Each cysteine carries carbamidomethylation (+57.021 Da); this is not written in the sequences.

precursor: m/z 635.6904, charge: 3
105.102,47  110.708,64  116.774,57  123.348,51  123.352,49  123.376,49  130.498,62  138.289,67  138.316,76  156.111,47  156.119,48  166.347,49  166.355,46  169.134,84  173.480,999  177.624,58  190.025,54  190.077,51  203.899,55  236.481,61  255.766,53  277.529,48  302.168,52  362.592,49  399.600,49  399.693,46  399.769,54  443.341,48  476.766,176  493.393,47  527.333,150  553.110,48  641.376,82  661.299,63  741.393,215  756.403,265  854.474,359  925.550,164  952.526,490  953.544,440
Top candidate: VAGDRLEIVPVDNPLAAR
Certainty: 0.90
Runners-up: n/a
Chemical formula: C83H141N25O26
Calculated monoisotopic mass: 1904.0480 Da
Precursor mass error: +0.7 ppm
Explained intensity: 47%
Cleavages seen: 6 of 17
Source protein: Conserved domain protein (DVU_0949, Q72DI0)
Location: 150-167
Residues whose order the peaks leave open: V1-E7, P10-V11, P14-R18
Matched peaks:
m/z 952.526: y9+
m/z 953.544: b9+
m/z 854.474: b8+
m/z 756.403: y7+
m/z 741.393: b7+
m/z 476.766: y9++
m/z 925.550: a9+
m/z 527.333: y5+
m/z 641.376: y6+

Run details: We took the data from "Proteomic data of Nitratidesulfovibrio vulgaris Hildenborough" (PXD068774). Species sampled: Nitratidesulfovibrio vulgaris str. Hildenborough. The sample: strain: Hildenborough DSM 644; material: whole cell pellet; treatment: no sulfamethoxazole; dose: 0 µM; medium: hydrogen, acetate, sulfate; time: day 31, late stationary phase; extract: tryptic digest of crude extract. Digestion: trypsin. Fragmentation was carried out by HCD, with Orbitrap Fusion as the instrument.